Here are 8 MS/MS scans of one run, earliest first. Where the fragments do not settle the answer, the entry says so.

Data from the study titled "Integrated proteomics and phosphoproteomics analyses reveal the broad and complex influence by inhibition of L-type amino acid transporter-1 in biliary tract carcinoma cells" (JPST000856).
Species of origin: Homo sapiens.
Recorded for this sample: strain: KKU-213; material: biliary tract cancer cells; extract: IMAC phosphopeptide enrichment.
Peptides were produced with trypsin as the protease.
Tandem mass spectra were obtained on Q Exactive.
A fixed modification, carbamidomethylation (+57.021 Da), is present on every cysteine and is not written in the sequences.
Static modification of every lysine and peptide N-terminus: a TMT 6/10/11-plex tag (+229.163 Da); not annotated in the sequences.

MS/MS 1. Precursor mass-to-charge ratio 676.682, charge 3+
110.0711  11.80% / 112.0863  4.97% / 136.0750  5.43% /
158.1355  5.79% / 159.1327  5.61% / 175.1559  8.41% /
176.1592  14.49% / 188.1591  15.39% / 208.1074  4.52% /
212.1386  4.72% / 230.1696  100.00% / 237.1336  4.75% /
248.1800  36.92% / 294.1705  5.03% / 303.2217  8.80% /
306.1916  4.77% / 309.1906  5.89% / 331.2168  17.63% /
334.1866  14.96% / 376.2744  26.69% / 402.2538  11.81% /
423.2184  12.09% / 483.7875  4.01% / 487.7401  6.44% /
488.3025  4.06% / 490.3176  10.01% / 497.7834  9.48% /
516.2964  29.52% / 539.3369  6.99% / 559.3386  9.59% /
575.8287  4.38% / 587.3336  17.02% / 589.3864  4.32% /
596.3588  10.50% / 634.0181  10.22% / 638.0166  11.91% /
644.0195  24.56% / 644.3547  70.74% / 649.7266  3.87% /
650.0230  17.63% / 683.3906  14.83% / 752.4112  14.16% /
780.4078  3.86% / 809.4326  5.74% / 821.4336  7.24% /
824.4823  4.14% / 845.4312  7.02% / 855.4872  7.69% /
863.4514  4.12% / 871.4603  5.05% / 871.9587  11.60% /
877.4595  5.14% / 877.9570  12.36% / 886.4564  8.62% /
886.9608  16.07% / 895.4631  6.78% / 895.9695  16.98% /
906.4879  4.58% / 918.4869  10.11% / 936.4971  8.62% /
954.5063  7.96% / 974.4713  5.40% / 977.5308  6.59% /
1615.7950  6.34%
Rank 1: TANAGPPRPSS[Phospho]SGYK - 0.85; TANAGPPRPS[Phospho]SSGYK - 0.10
These differ only in where the modification sits.
Formula: C79[13C]8H141N22[15N]2O29P
Protein: Zinc finger protein 185 (ZNF185, O15231)
Peak identities for the leading candidate: 376.2744: y1, 539.3369: y2, 596.3588: y3, 683.3906: y4, 331.2168: b1, 402.2538: b2, 516.2964: b3, 587.3336: b4, 644.3547: b5, 497.7834: b8 2+, 752.4112: y5-H3PO4, 936.4971: y7-H3PO4, 821.4336: b7-NH3, 977.5308: b8-NH3, 303.2217: a1, 488.3025: a3, 559.3386: a4, 644.0195: precursor-H3PO4 3+, 112.0863: R-NH3 immonium, 136.0750: Y immonium, 230.1696: cleaved tag

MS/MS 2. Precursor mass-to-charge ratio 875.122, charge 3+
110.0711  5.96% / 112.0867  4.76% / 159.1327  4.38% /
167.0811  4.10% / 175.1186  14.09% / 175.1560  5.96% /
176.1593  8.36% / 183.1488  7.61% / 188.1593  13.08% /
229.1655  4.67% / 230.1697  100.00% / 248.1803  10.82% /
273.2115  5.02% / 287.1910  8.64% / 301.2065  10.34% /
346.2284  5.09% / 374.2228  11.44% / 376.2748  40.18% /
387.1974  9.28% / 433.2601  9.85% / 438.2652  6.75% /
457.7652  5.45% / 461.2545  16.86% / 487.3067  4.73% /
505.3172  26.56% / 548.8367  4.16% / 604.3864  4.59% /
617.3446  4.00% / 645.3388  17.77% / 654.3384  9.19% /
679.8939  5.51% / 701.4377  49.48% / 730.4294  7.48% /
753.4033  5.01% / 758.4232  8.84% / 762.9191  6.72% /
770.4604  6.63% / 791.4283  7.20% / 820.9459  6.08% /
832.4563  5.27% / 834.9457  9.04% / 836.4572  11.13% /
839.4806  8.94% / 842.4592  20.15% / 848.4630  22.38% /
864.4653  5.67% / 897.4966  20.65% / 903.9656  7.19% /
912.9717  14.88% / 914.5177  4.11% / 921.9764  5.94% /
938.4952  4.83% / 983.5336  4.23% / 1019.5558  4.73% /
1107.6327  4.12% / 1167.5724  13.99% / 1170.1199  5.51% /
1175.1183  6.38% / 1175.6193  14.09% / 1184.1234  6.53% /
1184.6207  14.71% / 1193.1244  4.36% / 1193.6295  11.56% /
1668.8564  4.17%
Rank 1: GSSPSIRPIQGSQGSSS[Phospho]PVEK - 0.95
Formula: C102[13C]8H186N29[15N]2O40P
Protein: Ubiquitin carboxyl-terminal hydrolase BAP1 (BAP1, Q92560)
Peak identities: 376.2748: y1, 505.3172: y2, 604.3864: y3, 701.4377: y4, 287.1910: b1, 374.2228: b2, 461.2545: b3, 645.3388: b5, 758.4232: b6, 914.5177: b7, 457.7652: b7 2+, 762.9191: b13 2+, 791.4283: b14 2+, 834.9457: b15 2+, 487.3067: y2-H2O, 770.4604: y5-H3PO4, 897.4966: b7-NH3, 1107.6327: b9-NH3, 912.9717: b17-H3PO4 2+, 346.2284: a2, 433.2601: a3, 617.3446: a5, 730.4294: a6, 842.4592: precursor-H3PO4 3+, 112.0867: R-NH3 immonium, 230.1697: cleaved tag

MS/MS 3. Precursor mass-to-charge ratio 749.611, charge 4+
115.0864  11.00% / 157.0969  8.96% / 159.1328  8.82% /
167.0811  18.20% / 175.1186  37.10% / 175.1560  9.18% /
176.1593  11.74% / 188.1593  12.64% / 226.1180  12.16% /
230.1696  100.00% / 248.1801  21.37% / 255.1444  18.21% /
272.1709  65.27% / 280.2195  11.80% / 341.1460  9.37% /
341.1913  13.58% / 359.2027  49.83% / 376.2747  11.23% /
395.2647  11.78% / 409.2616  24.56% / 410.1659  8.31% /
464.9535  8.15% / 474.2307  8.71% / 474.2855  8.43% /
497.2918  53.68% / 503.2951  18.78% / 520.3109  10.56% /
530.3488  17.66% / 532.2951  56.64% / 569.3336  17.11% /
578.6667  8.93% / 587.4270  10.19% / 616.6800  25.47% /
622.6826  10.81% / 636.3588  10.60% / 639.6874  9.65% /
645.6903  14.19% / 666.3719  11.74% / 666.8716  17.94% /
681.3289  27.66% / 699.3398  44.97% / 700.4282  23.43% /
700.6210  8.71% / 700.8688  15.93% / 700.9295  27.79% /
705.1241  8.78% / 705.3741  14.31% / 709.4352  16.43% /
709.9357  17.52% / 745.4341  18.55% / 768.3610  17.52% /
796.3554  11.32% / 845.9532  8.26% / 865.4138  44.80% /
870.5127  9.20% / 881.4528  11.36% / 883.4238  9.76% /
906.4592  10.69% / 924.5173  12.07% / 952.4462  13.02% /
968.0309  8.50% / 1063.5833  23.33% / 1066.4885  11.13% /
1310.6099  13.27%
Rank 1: KTEMDKS[Phospho]PFNSPS[Phospho]PQDSPR - 0.98
Formula: C114[13C]12H204N29[15N]3O45P2S
Protein: Nuclear factor 1 C-type (NFIC, P08651)
Peak identities: 175.1186: y1, 272.1709: y2, 359.2027: y3, 474.2307: y4, 699.3398: y6, 587.4270: b1, 409.2616: b3 2+, 1063.5833: b5, 532.2951: b5 2+, 474.2855: b6 3+, 255.1444: y2-NH3, 341.1913: y3-H2O, 681.3289: y6-H2O, 768.3610: y7-H3PO4, 865.4138: y8-H3PO4, 952.4462: y9-H3PO4, 1066.4885: y10-H3PO4, 1310.6099: y12-H3PO4, 745.4341: b7-H3PO4 2+, 924.5173: b10-H3PO4 2+, 968.0309: b11-H3PO4 2+, 226.1180: int PQ, 341.1460: int PQD, 230.1696: cleaved tag

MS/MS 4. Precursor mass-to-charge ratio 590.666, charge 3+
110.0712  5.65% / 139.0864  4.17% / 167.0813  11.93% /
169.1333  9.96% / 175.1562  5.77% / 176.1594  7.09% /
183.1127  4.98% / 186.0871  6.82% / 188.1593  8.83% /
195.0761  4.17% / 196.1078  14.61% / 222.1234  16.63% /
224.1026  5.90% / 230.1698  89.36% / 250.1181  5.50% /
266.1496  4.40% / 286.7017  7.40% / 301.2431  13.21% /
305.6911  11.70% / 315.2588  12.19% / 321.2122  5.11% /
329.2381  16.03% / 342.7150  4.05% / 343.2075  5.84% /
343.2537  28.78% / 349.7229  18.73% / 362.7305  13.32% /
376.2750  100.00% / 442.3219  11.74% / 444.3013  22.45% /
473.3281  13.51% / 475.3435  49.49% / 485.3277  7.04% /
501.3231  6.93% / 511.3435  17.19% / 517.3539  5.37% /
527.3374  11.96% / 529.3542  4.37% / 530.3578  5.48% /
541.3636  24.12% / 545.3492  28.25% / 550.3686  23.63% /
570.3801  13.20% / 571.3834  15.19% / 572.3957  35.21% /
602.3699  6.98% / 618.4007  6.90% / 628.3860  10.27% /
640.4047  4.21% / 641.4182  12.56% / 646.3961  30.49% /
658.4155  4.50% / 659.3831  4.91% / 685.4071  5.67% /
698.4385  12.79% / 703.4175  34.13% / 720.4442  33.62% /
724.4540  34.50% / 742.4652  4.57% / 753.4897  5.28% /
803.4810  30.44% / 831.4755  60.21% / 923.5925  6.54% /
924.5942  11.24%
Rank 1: LTTTGQVTS[Phospho]PVK - 0.98
Formula: C69[13C]8H135N16[15N]2O26P
Protein: DNA ligase 3 (LIG3, P49916)
Peak identities: 376.2750: y1, 475.3435: y2, 572.3957: y3, 286.7017: y3 2+, 343.2537: b1, 444.3013: b2, 545.3492: b3, 646.3961: b4, 703.4175: b5, 831.4755: b6, 641.4182: y4-H3PO4, 321.2122: y4-H3PO4 2+, 742.4652: y5-H3PO4, 527.3374: b3-H2O, 628.3860: b4-H2O, 685.4071: b5-H2O, 315.2588: a1, 517.3539: a3, 618.4007: a4, 803.4810: a6, 186.0871: int GQ, 230.1698: cleaved tag

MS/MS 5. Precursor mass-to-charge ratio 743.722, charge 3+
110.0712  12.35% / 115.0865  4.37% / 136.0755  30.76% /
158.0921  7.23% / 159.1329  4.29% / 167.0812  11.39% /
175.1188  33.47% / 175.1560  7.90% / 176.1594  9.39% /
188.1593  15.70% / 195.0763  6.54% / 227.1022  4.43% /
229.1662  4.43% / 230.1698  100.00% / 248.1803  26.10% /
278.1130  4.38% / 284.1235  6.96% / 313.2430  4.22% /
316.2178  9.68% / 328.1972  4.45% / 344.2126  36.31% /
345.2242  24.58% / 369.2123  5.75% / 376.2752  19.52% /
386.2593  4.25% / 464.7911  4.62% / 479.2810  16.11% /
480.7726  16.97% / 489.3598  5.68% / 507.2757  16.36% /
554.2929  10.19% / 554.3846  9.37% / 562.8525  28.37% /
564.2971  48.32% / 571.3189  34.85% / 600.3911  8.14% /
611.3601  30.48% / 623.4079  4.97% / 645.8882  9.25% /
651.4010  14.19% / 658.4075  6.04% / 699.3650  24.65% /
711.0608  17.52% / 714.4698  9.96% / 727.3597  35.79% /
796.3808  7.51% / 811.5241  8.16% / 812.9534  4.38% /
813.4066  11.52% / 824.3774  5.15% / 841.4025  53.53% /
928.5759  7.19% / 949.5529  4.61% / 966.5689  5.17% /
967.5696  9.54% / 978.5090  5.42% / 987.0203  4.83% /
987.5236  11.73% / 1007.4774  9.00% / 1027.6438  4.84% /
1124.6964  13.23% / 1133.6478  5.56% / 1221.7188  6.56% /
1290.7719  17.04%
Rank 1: NYGYNPS[Phospho]PVKPEGLR - 0.99
Formula: C92[13C]8H156N23[15N]2O30P
Protein: Histone-lysine N-methyltransferase SETDB1 (SETDB1, Q15047)
Peak identities: 175.1188: y1, 345.2242: y3, 571.3189: y5, 928.5759: y6, 464.7911: y6 2+, 1027.6438: y7, 1124.6964: y8, 562.8525: y8 2+, 344.2126: b1, 507.2757: b2, 564.2971: b3, 727.3597: b4, 841.4025: b5, 158.0921: y1-NH3, 328.1972: y3-NH3, 554.2929: y5-NH3, 1290.7719: y10-H3PO4, 645.8882: y10-H3PO4 2+, 812.9534: y13-H3PO4 2+, 824.3774: b5-NH3, 1007.4774: b7-H3PO4, 316.2178: a1, 479.2810: a2, 699.3650: a4, 813.4066: a5, 711.0608: precursor-H3PO4 3+, 227.1022: int PE, 278.1130: int YN, 284.1235: int PEG, 554.3846: int PVK, 136.0755: Y immonium, 230.1698: cleaved tag

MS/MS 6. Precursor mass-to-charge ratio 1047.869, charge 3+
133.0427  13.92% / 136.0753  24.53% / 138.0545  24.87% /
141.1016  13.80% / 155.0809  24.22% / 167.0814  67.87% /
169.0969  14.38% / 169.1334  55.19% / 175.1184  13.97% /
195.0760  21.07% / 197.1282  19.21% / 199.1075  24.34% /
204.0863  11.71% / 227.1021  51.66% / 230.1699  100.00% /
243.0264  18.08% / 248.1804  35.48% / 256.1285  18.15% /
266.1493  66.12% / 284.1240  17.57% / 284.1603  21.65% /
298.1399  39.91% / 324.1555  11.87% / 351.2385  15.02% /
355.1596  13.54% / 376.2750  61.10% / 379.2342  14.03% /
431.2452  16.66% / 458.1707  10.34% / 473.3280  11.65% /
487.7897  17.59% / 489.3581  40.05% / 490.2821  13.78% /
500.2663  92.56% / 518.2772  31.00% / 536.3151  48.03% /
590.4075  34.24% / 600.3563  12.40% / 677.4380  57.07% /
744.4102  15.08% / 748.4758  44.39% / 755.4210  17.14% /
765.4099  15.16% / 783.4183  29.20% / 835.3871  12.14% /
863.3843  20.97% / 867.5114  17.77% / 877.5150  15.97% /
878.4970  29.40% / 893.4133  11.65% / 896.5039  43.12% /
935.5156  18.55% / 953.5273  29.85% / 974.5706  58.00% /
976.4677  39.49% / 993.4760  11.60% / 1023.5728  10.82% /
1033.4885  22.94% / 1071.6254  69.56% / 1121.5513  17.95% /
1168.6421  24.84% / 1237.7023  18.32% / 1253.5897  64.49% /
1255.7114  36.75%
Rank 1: SNS[Phospho]PPALGPEACPVSLPSPPEASTLK - 0.95
Formula: C129[13C]8H224N31[15N]2O46PS
Protein: Sharpin (SHARPIN, Q9H0F6)
Peak identities: 376.2750: y1, 489.3581: y2, 590.4075: y3, 677.4380: y4, 748.4758: y5, 877.5150: y6, 974.5706: y7, 487.7897: y7 2+, 1071.6254: y8, 536.3151: y8 2+, 1255.7114: y10, 431.2452: b2, 863.3843: b6, 976.4677: b7, 1033.4885: b8, 1237.7023: y10-H2O, 500.2663: b3-H3PO4, 765.4099: b6-H3PO4, 878.4970: b7-H3PO4, 935.5156: b8-H3PO4, 835.3871: a6, 266.1493: int PPA, 284.1240: int GPE, 284.1603: int PVS, 298.1399: int PEA, 324.1555: int PPE, 355.1596: int GPEA, 379.2342: int PPAL, 458.1707: int PEAC, 133.0427: C(cam) immonium, 230.1699: cleaved tag

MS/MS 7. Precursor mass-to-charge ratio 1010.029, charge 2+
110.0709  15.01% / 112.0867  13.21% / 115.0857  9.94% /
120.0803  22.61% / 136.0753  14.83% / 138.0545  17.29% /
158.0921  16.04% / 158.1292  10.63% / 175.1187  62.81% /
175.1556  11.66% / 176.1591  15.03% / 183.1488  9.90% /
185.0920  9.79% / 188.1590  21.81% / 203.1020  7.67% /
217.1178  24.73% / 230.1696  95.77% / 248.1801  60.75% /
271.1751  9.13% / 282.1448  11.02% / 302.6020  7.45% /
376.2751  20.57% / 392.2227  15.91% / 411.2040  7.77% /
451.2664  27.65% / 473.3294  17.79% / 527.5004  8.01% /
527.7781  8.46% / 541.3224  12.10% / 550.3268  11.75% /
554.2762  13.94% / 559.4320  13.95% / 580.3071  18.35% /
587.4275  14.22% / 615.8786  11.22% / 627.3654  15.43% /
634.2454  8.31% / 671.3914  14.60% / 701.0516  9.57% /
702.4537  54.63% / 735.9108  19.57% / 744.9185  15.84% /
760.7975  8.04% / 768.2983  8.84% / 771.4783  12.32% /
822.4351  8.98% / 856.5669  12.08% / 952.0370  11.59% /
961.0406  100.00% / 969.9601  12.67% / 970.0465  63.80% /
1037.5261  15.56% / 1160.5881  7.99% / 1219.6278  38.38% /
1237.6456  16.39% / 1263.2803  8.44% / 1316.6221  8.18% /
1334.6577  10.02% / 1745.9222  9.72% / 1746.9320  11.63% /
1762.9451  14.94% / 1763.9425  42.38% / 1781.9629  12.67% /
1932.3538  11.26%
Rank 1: KDS[Phospho]LSQLEEYLR - 0.95
Formula: C80[13C]8H146N19[15N]2O30P
Protein: Katanin-interacting protein (KATNIP, O60303)
Peak identities: 175.1187: y1, 451.2664: y3, 580.3071: y4, 822.4351: y6, 1037.5261: y8, 587.4275: b1, 702.4537: b2, 158.0921: y1-NH3, 271.1751: y2-NH3, 1219.6278: y10-H3PO4, 1334.6577: y11-H3PO4, 771.4783: b3-H3PO4, 550.3268: b6-H3PO4 2+, 671.3914: b8-H3PO4 2+, 735.9108: b9-H3PO4 2+, 559.4320: a1, 961.0406: precursor-H3PO4 2+, 112.0867: R-NH3 immonium, 136.0753: Y immonium, 230.1696: cleaved tag

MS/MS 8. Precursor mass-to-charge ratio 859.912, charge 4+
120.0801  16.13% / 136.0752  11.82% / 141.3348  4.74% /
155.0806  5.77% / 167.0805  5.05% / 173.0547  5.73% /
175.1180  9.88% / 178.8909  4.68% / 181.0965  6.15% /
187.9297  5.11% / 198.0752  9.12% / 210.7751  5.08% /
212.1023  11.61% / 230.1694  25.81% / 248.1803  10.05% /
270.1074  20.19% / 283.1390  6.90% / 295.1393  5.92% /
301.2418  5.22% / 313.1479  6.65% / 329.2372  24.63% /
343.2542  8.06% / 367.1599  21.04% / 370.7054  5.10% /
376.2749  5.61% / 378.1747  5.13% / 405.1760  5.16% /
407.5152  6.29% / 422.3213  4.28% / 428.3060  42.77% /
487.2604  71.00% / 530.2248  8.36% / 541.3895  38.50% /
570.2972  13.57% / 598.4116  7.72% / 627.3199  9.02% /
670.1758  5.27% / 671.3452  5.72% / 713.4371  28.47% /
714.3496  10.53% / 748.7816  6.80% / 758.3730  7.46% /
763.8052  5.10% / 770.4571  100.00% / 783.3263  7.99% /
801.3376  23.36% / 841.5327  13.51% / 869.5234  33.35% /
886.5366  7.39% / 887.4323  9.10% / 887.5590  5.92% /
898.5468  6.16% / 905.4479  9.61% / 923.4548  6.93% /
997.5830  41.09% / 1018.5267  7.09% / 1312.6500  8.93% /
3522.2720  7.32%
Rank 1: VVLGDGVQLPPGDYSTT[Phospho]PGGTLFSTT[Phospho]PGGTR - 0.50; VVLGDGVQLPPGDYSTTPGGT[Phospho]LFSTT[Phospho]PGGTR - 0.20; VVLGDGVQLPPGDY[Phospho]STTPGGTLFSTT[Phospho]PGGTR - 0.10; VVLGDGVQLPPGDYS[Phospho]TTPGGTLFSTT[Phospho]PGGTR - 0.10
These differ only in where the modification sits.
Protein: Eukaryotic translation initiation factor 4E-binding protein 1 (EIF4EBP1, Q13541)
Peak identities for the leading candidate: 175.1180: y1, 487.2604: y5, 329.2372: b1, 428.3060: b2, 541.3895: b3, 598.4116: b4, 713.4371: b5, 770.4571: b6, 869.5234: b7, 997.5830: b8, 570.2972: y6-H3PO4, 671.3452: y7-H3PO4, 758.3730: y8-H3PO4, 905.4479: y9-H3PO4, 1018.5267: y10-H3PO4, 301.2418: a1, 841.5327: a7, 155.0806: int PG, 173.0547: int GD, 212.1023: int PGG, 270.1074: int PGD, 313.1479: int PGGT, 367.1599: int PPGD, 530.2248: int PPGDY, 120.0801: F immonium, 136.0752: Y immonium, 230.1694: cleaved tag